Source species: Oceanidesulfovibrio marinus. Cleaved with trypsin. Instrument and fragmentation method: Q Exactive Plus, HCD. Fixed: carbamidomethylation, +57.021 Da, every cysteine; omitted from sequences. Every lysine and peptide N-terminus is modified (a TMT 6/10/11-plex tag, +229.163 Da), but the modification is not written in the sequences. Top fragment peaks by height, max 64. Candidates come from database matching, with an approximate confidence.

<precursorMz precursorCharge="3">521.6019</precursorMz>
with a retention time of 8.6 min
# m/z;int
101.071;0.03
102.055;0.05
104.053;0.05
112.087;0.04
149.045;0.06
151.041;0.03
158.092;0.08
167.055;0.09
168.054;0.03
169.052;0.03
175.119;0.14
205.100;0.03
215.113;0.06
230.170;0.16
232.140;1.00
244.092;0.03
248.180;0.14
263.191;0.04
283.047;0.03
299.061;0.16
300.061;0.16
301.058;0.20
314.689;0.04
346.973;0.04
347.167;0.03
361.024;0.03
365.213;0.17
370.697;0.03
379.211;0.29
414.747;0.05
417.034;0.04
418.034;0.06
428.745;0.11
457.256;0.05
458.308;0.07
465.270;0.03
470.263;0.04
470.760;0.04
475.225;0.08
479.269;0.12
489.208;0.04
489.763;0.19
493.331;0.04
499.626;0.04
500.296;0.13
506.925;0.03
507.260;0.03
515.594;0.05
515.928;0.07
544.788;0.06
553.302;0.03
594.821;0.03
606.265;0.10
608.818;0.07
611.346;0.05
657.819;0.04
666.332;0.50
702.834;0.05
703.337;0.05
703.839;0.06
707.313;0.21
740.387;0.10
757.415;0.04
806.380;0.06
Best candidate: RAGNEVTMQDGR (99%)
Calculated monoisotopic mass: 1561.7834 Da; Intensity explained: 63%; Bond coverage: 8 of 11; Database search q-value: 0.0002; Source protein: Acetyl-coenzyme A synthetase (acs, A0ABX6NI47); Taxon: Oceanidesulfovibrio marinus; Measured neutral mass: 1561.784 Da
Fragment matches: 101.071 -> imm. Q, 102.055 -> imm. E, 104.053 -> imm. M, 112.087 -> imm. R-NH3, 158.092 -> y(1)-NH3, 175.119 -> y(1), 215.113 -> y(2)-NH3, 230.170 -> whole tag, 232.140 -> y(2), 244.092 -> NE internal, 314.689 -> b(4)^2+, 347.167 -> y(3), 370.697 -> b(5)-NH3^2+, 379.211 -> b(5)^2+, 428.745 -> b(6)^2+, 470.263 -> b(7)-H2O^2+, 470.760 -> b(7)-NH3^2+, 475.225 -> y(4), 479.269 -> b(7)^2+, 515.594 -> prec-H2O^3+, 515.928 -> prec-NH3^3+, 544.788 -> b(8)^2+, 606.265 -> y(5), 608.818 -> b(9)^2+, 611.346 -> b(4)-NH3, 657.819 -> b(10)-NH3^2+, 666.332 -> b(10)^2+, 707.313 -> y(6), 740.387 -> b(5)-NH3, 757.415 -> b(5), 806.380 -> y(7)